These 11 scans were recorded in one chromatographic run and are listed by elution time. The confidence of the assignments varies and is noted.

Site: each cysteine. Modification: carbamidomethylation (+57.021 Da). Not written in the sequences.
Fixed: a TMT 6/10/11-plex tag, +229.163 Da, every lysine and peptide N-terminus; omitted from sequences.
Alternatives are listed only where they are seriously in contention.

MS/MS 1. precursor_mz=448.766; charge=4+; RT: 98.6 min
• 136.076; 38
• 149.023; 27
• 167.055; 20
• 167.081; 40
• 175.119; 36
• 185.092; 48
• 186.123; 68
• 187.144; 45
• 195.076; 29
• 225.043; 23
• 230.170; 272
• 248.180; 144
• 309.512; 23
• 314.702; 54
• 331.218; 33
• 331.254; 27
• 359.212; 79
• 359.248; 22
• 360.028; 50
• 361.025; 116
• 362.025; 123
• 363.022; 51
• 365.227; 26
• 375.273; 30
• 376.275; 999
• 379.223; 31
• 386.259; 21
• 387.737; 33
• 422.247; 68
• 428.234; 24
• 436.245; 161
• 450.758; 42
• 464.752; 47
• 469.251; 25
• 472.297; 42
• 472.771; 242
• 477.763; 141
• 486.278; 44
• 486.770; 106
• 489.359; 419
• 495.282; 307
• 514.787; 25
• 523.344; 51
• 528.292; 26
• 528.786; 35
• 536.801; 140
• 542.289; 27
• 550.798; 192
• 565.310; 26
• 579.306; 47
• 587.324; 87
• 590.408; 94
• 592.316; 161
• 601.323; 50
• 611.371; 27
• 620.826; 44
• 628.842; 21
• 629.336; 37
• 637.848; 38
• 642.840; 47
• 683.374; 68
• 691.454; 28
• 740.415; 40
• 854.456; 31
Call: ELRENTQTTIK via the M+1 peak, secure, 99%
Ions assigned:
376.28: y1
489.36: y2
590.41: y3
691.45: y4
359.21: b1
472.30: b2
314.70: b3(2+)
379.22: b4(2+)
436.25: b5(2+)
486.77: b6(2+)
550.80: b7(2+)
601.32: b8(2+)
359.25: y1-NH3
611.37: b3-NH3
740.42: b4-NH3
854.46: b5-NH3
477.76: b6-H2O(2+)
542.29: b7-NH3(2+)
592.32: b8-H2O(2+)
642.84: b9-H2O(2+)
331.22: a1
230.17: tag ion

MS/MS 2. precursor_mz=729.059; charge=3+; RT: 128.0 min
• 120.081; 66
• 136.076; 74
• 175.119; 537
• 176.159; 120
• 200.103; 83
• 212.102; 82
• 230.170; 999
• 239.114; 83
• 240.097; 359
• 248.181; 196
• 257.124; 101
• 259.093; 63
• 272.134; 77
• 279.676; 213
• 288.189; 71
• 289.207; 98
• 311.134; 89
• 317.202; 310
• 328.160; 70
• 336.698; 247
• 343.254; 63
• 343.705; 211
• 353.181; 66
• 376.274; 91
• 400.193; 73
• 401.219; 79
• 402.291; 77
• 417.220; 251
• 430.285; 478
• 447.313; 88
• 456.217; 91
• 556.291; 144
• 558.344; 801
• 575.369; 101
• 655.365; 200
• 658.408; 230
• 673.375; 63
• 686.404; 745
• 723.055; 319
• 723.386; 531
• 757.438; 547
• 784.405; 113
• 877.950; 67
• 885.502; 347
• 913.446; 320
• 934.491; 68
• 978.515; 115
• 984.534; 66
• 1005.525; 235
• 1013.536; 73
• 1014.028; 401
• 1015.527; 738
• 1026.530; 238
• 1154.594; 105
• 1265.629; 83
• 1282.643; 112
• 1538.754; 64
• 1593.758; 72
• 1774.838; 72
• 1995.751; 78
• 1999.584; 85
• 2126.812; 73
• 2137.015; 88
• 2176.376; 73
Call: SLQQAQQQLEEVRQNR via the M+1 peak, secure, 99%
Ions assigned:
175.12: y1
417.22: y3
336.70: y5(2+)
401.22: y6(2+)
877.95: y14(2+)
934.49: y15(2+)
317.20: b1
430.29: b2
558.34: b3
686.40: b4
757.44: b5
885.50: b6
1005.53: b15(2+)
272.13: y2-NH3
400.19: y3-NH3
556.29: y4-NH3
655.37: y5-NH3
784.41: y6-NH3
913.45: y7-NH3
1026.53: y8-NH3
1154.59: y9-NH3
1282.64: y10-NH3
289.21: a1
402.29: a2
658.41: a4
723.06: precursor-NH3(3+)
200.10: QA internal
257.12: QQ internal
259.09: EE internal
328.16: QQA internal
456.22: QQAQ internal
230.17: tag ion
723.39: precursor-NH3(3+)+i

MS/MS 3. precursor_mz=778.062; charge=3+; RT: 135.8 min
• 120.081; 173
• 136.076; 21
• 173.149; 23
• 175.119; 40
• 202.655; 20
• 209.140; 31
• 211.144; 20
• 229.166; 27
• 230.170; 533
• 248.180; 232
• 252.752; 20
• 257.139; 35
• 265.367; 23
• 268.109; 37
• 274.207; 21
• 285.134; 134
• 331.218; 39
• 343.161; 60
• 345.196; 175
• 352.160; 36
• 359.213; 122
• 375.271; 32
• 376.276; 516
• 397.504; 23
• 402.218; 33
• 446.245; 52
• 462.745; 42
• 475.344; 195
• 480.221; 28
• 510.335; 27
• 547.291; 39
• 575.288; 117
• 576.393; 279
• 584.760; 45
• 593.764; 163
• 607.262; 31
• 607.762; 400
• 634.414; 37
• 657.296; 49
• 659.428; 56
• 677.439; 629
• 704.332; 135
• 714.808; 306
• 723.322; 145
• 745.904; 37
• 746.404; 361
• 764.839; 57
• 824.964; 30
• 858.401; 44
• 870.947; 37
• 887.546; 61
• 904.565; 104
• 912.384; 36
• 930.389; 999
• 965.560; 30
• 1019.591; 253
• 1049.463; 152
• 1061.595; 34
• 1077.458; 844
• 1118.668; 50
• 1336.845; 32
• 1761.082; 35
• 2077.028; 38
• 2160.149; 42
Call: DTEEED[-18.0106]FHVDQVTTVK, uncertain, 55%; DTEEE[-18.0106]DFHVDQVTTVK, outside chance, 30%
The doubt is over which residue is modified.
Ions assigned for the leading candidate:
376.28: y1
475.34: y2
576.39: y3
677.44: y4
904.57: y6
1019.59: y7
1118.67: y8
345.20: b1
446.25: b2
575.29: b3
704.33: b4
930.39: b6
1077.46: b7
607.76: b8(2+)
657.30: b9(2+)
714.81: b10(2+)
659.43: y4-H2O
887.55: y6-NH3
912.38: b6-H2O
547.29: a3
1049.46: a7
257.14: FH-CO internal
285.13: FH internal
343.16: VDQ internal
352.16: HVD internal
480.22: HVDQ internal
120.08: Imm-F
230.17: tag ion

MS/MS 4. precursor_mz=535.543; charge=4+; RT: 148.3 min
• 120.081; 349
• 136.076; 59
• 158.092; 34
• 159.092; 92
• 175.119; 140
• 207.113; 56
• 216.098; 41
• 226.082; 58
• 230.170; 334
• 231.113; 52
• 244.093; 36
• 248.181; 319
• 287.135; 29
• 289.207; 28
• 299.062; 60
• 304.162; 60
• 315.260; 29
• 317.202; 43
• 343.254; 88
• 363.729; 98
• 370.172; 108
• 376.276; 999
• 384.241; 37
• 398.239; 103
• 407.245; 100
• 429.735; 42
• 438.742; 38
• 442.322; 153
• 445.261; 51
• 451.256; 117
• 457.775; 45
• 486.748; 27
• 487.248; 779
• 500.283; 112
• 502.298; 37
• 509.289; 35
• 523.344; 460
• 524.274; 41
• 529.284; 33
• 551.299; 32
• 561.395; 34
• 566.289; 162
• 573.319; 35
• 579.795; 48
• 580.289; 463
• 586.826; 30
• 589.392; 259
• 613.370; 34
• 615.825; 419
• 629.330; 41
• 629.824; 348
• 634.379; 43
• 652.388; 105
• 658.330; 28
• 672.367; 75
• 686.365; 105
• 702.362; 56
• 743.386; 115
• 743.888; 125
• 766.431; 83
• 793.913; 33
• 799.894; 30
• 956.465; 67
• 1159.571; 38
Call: SQQERDWVLNEFK via the M+2 peak, secure, 99%
Ions assigned:
376.28: y1
523.34: y2
652.39: y3
766.43: y4
317.20: b1
445.26: b2
573.32: b3
702.36: b4
429.74: b5(2+)
487.25: b6(2+)
1159.57: b7
580.29: b7(2+)
629.82: b8(2+)
686.37: b9(2+)
743.39: b10(2+)
634.38: y3-H2O
956.47: b6-NH3
289.21: a1
216.10: NE-CO internal
226.08: NE-H2O internal
244.09: NE internal
120.08: Imm-F
159.09: Imm-W
230.17: tag ion
743.89: b10(2+)+i

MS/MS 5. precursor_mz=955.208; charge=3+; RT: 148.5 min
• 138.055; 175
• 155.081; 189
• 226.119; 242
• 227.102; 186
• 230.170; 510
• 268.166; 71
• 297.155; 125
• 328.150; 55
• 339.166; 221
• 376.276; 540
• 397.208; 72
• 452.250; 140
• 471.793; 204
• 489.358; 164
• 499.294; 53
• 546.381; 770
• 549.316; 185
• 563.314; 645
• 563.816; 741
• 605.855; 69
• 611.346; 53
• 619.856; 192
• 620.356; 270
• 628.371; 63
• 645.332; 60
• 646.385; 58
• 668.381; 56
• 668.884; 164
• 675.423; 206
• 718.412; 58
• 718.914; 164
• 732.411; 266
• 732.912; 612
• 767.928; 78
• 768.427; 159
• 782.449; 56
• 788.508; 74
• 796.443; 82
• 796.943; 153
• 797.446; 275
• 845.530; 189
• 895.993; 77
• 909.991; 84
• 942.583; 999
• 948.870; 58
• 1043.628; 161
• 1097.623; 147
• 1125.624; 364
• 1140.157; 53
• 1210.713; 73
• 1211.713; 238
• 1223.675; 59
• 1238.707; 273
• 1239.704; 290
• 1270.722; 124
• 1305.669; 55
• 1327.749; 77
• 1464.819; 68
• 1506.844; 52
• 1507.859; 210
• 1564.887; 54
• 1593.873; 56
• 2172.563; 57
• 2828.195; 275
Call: QNRPSLAELPQAGPETPGLEGLK via the M+3 peak, secure, 99%
Ions assigned:
376.28: y1
489.36: y2
546.38: y3
675.42: y4
788.51: y5
845.53: y6
942.58: y7
471.79: y7(2+)
1043.63: y8
628.37: b3
1125.62: b8
563.31: b8(2+)
1238.71: b9
619.86: b9(2+)
668.38: b10(2+)
732.41: b11(2+)
767.93: b12(2+)
796.44: b13(2+)
611.35: b3-NH3
1097.62: a8
1210.71: a9
155.08: GP internal
226.12: PQ internal
227.10: PE internal
268.17: PGL internal
297.16: PQA internal
328.15: PET internal
397.21: PGLE internal
230.17: tag ion
563.82: b8(2+)+i
620.36: b9(2+)+i
668.88: b10(2+)+i
732.91: b11(2+)+i
768.43: b12(2+)+i
796.94: b13(2+)+i
797.45: b13(2+)+2i
1211.71: a9+i
1239.70: b9+i

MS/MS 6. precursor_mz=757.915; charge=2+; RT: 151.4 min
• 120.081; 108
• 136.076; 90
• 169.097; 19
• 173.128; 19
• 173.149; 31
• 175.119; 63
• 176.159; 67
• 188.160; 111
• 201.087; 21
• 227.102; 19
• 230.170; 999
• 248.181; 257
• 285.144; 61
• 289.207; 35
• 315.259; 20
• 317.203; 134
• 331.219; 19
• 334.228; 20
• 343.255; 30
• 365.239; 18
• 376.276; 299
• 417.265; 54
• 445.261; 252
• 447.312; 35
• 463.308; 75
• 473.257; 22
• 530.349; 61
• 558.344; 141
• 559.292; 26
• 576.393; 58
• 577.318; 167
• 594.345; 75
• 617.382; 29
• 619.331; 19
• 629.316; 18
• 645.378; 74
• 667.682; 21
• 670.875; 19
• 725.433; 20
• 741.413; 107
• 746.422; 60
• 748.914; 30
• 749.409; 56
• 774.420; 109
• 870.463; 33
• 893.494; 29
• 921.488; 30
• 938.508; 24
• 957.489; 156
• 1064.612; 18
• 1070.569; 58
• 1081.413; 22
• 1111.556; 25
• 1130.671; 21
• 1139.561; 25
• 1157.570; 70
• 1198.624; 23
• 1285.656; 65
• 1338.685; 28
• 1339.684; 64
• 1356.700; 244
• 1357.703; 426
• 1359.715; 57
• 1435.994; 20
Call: SQLSEFW[+31.9898]K, probable, 90%
Ions assigned:
376.28: y1
594.35: y2
741.41: y3
870.46: y4
957.49: y5
1070.57: y6
1198.62: y7
317.20: b1
445.26: b2
558.34: b3
645.38: b4
774.42: b5
921.49: b6
1139.56: b7
577.32: y2-NH3
289.21: a1
417.27: a2
530.35: a3
617.38: a4
746.42: a5
893.49: a6
1111.56: a7
748.91: precursor-H2O(2+)
749.41: precursor-NH3(2+)
120.08: Imm-F
230.17: tag ion

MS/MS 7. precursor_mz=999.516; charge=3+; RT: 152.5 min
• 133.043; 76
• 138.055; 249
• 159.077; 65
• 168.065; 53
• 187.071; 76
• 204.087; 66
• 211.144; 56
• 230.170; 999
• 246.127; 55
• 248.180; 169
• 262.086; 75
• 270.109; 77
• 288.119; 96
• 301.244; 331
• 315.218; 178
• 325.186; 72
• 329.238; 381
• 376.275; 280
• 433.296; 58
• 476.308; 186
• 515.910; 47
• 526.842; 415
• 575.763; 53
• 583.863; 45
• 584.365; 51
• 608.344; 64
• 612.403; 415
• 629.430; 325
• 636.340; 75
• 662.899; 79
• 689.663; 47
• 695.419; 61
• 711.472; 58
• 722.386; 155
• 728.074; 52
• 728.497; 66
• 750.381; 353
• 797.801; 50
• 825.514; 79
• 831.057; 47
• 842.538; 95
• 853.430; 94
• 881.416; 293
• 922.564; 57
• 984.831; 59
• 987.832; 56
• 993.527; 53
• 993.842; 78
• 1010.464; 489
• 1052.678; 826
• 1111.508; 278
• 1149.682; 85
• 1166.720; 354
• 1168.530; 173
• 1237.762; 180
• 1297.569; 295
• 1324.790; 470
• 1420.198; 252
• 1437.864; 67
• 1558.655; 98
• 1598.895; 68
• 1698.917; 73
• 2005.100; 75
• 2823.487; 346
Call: VFCNMETGETCISANPLNVPRK via the M+1 peak, secure, 99%
Ions assigned:
376.28: y1
629.43: y3
315.22: y3(2+)
728.50: y4
842.54: y5
1052.68: y7
526.84: y7(2+)
1166.72: y8
583.86: y8(2+)
1237.76: y9
1324.79: y10
662.90: y10(2+)
1437.86: y11
993.53: y16(2+)
329.24: b1
476.31: b2
636.34: b3
750.38: b4
881.42: b5
1010.46: b6
1111.51: b7
1168.53: b8
1297.57: b9
1558.66: b11
612.40: y3-NH3
711.47: y4-NH3
825.51: y5-NH3
301.24: a1
608.34: a3
722.39: a4
853.43: a5
159.08: TG internal
187.07: GE internal
211.14: PL internal
262.09: TC internal
270.11: ETG-H2O internal
288.12: ETG internal
325.19: NPL internal
133.04: Imm-C(cam)
230.17: tag ion
584.37: y8(2+)+i

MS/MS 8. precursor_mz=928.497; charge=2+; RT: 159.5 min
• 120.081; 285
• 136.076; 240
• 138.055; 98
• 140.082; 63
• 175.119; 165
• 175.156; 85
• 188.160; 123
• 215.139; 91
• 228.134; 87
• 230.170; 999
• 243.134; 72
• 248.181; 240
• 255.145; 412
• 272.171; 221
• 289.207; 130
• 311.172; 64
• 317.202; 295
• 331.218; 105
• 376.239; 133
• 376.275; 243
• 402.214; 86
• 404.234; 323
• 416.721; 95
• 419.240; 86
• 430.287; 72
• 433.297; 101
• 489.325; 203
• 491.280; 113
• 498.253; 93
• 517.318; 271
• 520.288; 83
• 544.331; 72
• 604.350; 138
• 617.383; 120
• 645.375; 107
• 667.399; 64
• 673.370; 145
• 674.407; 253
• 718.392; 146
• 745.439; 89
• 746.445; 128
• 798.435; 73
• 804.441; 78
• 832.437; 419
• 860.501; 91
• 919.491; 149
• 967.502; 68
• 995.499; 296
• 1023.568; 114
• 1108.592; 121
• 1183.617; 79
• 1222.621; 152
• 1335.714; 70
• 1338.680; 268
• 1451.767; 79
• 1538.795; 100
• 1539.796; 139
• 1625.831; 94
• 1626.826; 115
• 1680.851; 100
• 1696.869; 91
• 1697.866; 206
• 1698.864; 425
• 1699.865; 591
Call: SSISNNYLNLTFPR via the M+1 peak, secure, 99%
Ions assigned:
175.12: y1
272.17: y2
419.24: y3
520.29: y4
860.50: y7
1023.57: y8
1338.68: y11
1451.77: y12
1538.80: y13
317.20: b1
404.23: b2
517.32: b3
604.35: b4
718.39: b5
832.44: b6
995.50: b7
1108.59: b8
1222.62: b9
1335.71: b10
255.15: y2-NH3
402.21: y3-NH3
289.21: a1
376.24: a2
489.33: a3
804.44: a6
967.50: a7
919.49: precursor-NH3(2+)
215.14: LT internal
228.13: LN internal
120.08: Imm-F
136.08: Imm-Y
230.17: tag ion
1539.80: y13+i

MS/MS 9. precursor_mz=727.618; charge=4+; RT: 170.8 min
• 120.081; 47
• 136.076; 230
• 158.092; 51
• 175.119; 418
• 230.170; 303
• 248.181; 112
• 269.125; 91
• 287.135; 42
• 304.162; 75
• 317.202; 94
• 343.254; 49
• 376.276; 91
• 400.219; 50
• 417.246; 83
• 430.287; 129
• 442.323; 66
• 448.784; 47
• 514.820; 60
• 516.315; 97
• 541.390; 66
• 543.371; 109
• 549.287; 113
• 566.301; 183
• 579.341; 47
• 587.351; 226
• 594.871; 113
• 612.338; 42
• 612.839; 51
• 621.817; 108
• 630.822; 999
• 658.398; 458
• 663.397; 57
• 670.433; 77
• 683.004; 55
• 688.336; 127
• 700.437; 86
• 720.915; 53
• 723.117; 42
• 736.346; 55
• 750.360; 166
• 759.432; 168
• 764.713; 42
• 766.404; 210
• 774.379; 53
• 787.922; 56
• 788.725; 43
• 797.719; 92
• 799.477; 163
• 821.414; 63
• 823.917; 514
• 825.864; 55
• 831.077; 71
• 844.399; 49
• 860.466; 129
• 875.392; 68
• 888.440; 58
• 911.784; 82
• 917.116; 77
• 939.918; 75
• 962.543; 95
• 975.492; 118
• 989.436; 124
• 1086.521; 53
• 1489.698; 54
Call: SLLDTLREVCDDERDCIAVLER via the M+1 peak, secure, 99%
Ions assigned:
175.12: y1
304.16: y2
417.25: y3
516.32: y4
587.35: y5
700.44: y6
860.47: y7
975.49: y8
566.30: y9(2+)
630.82: y10(2+)
688.34: y11(2+)
825.86: y13(2+)
875.39: y14(2+)
939.92: y15(2+)
750.36: y18(3+)
317.20: b1
430.29: b2
543.37: b3
658.40: b4
514.82: b7(2+)
579.34: b8(2+)
766.40: b11(2+)
823.92: b12(2+)
888.44: b13(2+)
683.00: b15(3+)
736.35: b16(3+)
797.72: b18(3+)
158.09: y1-NH3
287.14: y2-NH3
400.22: y3-NH3
621.82: y10-H2O(2+)
723.12: precursor-NH3(4+)
230.17: tag ion

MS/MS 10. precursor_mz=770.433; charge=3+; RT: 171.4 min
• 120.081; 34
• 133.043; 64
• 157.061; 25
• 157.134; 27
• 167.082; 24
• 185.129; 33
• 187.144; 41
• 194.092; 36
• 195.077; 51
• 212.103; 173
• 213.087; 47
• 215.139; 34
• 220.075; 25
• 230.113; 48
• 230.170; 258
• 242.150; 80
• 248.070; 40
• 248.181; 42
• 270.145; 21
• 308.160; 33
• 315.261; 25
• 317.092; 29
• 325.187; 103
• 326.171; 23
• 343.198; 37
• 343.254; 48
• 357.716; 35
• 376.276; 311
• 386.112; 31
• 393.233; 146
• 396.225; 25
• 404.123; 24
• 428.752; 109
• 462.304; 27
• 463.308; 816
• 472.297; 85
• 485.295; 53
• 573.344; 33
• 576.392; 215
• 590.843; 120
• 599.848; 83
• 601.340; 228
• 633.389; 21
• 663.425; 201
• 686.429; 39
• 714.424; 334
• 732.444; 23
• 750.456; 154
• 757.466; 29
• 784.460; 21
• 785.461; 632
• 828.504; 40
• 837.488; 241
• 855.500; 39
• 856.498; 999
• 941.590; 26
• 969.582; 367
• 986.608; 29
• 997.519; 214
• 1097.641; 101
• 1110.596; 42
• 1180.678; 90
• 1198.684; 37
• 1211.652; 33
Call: LEELAALQTLCSSSISK via the M+1 peak, secure, 99%
Ions assigned:
376.28: y1
463.31: y2
576.39: y3
663.43: y4
750.46: y5
837.49: y6
997.52: y7
1110.60: y8
1211.65: y9
343.25: b1
472.30: b2
601.34: b3
714.42: b4
785.46: b5
856.50: b6
969.58: b7
1097.64: b8
1198.68: b9
732.44: y5-H2O
1180.68: b9-H2O
315.26: a1
573.34: a3
686.43: a4
757.47: a5
828.50: a6
941.59: a7
157.13: LA-CO internal
185.13: LA internal
187.14: TL-CO internal
212.10: QT-H2O internal
215.14: TL internal
220.08: CS-CO internal
230.11: QT internal
242.15: LQ internal
248.07: CS internal
325.19: LQT-H2O internal
343.20: LQT internal
133.04: Imm-C(cam)
230.17: tag ion

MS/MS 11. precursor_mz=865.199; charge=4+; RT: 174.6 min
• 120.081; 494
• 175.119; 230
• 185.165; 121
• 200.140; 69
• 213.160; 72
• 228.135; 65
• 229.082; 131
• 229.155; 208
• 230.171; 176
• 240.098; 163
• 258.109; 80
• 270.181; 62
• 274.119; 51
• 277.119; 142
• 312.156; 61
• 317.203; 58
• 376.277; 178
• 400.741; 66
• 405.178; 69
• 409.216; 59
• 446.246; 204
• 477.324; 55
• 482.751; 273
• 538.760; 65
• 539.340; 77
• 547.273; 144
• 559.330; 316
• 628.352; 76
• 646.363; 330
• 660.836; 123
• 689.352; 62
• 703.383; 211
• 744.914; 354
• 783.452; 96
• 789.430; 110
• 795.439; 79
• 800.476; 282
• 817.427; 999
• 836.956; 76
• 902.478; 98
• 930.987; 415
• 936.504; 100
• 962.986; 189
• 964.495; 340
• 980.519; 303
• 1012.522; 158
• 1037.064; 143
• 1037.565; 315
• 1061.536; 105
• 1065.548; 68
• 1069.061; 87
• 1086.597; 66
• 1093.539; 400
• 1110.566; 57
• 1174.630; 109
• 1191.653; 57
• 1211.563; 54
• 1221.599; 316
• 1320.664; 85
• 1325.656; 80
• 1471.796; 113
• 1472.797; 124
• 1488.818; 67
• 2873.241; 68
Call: SELSGNFEQVIVGM[+15.9949]MTPTVLYDVQELRR via the M+1 peak, uncertain, 50%; SELSGNFEQVIVGMM[+15.9949]TPTVLYDVQELRR via the M+1 peak, uncertain, 50%
The doubt is over which residue is modified.
Ions assigned for the leading candidate:
175.12: y1
800.48: y6
400.74: y6(2+)
1191.65: y9
1488.82: y12
744.91: y12(2+)
795.44: y13(2+)
962.99: y16(2+)
1012.52: y17(2+)
1069.06: y18(2+)
317.20: b1
446.25: b2
559.33: b3
646.36: b4
703.38: b5
817.43: b6
964.50: b7
1093.54: b8
1221.60: b9
1320.66: b10
783.45: y6-NH3
1061.54: y8-NH3
1174.63: y9-NH3
1471.80: y12-NH3
930.99: y16-CH4SO(2+)
980.52: y17-CH4SO(2+)
1037.06: y18-CH4SO(2+)
628.35: b4-H2O
789.43: a6
936.50: a7
1065.55: a8
185.17: VI-CO internal
200.14: QV-CO internal
213.16: VI internal
228.14: QV internal
240.10: EQ-H2O internal
258.11: EQ internal
270.18: IVG internal
277.12: FE internal
405.18: FEQ internal
689.35: PTVLYD internal
120.08: Imm-F
230.17: tag ion
1037.57: y18-CH4SO(2+)+i
1472.80: y12-NH3+i

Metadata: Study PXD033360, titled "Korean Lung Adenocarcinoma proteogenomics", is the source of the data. The origin of the sample is Homo sapiens. Proteolysis: trypsin. The mass spectrometer used was Q Exactive, with HCD as the fragmentation method.